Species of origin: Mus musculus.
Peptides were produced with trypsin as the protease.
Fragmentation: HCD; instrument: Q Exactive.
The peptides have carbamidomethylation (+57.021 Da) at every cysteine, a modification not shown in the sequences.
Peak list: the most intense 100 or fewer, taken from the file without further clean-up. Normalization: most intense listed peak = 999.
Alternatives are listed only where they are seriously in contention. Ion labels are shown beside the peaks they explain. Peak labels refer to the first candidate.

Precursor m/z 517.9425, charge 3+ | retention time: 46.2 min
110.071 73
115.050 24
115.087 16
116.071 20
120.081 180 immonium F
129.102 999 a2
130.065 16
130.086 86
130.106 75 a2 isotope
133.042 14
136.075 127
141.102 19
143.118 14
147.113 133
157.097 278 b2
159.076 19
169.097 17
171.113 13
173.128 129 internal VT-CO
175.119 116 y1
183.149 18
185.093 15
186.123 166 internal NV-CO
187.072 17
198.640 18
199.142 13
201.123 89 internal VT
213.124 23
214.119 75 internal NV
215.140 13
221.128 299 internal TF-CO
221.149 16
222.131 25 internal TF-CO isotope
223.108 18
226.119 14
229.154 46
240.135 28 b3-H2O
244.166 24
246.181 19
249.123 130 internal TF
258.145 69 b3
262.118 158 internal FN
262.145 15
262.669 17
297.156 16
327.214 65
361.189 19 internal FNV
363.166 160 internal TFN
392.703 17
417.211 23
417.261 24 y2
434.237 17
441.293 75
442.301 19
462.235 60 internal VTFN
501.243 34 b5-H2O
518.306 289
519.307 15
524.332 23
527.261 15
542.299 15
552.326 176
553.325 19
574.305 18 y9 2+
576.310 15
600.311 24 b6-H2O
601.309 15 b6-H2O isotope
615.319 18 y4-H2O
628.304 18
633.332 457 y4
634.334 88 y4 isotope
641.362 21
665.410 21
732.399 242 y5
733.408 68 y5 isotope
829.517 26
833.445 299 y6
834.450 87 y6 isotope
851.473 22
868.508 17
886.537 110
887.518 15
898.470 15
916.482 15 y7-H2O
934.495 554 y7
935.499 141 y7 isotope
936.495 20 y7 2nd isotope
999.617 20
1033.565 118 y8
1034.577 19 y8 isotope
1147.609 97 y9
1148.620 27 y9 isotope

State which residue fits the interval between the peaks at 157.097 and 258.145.
The gap is 101.048, which matches threonine (T), residue mass 101.048.

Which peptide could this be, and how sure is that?
GVTFNVTTVDTK(gg)R (very strong, 99%)

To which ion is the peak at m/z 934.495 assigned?
The ion observed at m/z 934.495 is y7. It represents the last 7 residues (TTVDTKR), charge 1+.

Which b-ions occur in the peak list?
b2 and b3.

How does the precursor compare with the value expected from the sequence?
The error is +0.3 ppm relative to the theoretical m/z of 517.9424.